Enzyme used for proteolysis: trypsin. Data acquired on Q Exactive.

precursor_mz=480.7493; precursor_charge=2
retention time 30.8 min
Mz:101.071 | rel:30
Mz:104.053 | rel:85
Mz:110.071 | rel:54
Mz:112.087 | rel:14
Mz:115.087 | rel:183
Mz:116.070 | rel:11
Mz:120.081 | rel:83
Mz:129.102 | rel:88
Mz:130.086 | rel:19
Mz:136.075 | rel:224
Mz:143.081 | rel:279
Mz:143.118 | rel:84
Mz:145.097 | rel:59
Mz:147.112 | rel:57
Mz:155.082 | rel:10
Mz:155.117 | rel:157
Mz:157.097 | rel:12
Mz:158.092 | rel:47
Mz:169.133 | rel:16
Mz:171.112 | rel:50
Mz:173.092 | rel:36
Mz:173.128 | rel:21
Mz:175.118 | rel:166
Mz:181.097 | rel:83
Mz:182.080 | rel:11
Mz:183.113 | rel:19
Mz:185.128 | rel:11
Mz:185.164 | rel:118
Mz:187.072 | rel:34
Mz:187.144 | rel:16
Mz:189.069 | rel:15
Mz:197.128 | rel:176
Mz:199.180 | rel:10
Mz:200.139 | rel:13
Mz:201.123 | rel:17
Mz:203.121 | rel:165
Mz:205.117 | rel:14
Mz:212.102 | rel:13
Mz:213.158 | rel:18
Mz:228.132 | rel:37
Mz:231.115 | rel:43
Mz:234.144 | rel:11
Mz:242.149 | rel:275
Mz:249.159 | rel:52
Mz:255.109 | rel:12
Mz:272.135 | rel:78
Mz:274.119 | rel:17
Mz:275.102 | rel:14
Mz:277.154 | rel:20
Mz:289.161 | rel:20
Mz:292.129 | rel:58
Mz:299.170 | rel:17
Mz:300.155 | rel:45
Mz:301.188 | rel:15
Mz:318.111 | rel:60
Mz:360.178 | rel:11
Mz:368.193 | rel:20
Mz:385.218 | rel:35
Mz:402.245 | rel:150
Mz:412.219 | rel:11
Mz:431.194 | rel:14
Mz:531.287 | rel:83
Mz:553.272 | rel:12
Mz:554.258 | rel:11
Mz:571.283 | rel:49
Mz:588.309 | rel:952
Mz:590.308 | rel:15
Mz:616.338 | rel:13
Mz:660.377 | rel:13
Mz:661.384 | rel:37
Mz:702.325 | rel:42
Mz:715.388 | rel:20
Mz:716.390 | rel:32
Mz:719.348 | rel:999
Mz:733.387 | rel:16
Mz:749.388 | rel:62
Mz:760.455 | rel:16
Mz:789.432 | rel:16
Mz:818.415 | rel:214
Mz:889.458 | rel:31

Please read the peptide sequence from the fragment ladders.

The precursor has m/z 480.7493 and charge 2+, which gives a neutral mass of 959.484 Da.

y series, read from the C-terminus, starting from water plus a proton (19.018):
y1 175.118: +156.100 = R
y2 289.161: +114.043 = N
y3 402.245: +113.084 = L/I
y4 531.287: +129.042 = E
y5 588.309: +57.022 = G
y6 719.348: +131.039 = M
y7 818.415: +99.067 = V
y8 889.458: +71.043 = A
Intact peptide (MH+) less the final y ion: 71.03 = A

b series, read from the N-terminus, beginning at a proton (1.007):
b2 143.081: +142.074 = tentatively A + A
b3 242.149: +99.068 = V

AAVMGELNR matches; calculated mass 959.486 Da. The steps do not tell L from I, so the letters chosen there are not shown by the ladders.

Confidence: secure
Assignments:
| m/z | ion |
|---|---|
| 175.118 | y(1) |
| 289.161 | y(2) |
| 402.245 | y(3) |
| 531.287 | y(4) |
| 588.309 | y(5) |
| 719.348 | y(6) |
| 360.178 | y(6)++ |
| 818.415 | y(7) |
| 889.458 | y(8) |
| 143.081 | b(2) |
| 242.149 | b(3) |
| 158.092 | y(1)-NH3 |
| 272.135 | y(2)-NH3 |
| 385.218 | y(3)-NH3 |
| 571.283 | y(5)-NH3 |
| 702.325 | y(6)-NH3 |
| 115.087 | a(2) |
| 143.118 | AV-CO internal |
| 171.112 | AV internal |
| 187.072 | GE internal |
| 189.069 | MG internal |
| 200.139 | LN-CO internal |
| 203.121 | VM-CO internal |
| 228.132 | LN internal |
| 231.115 | VM internal |
| 300.155 | GEL internal |
| 318.111 | MGE internal |
| 431.194 | MGEL internal |
| 104.053 | immonium M |
| 112.087 | immonium R-NH3 |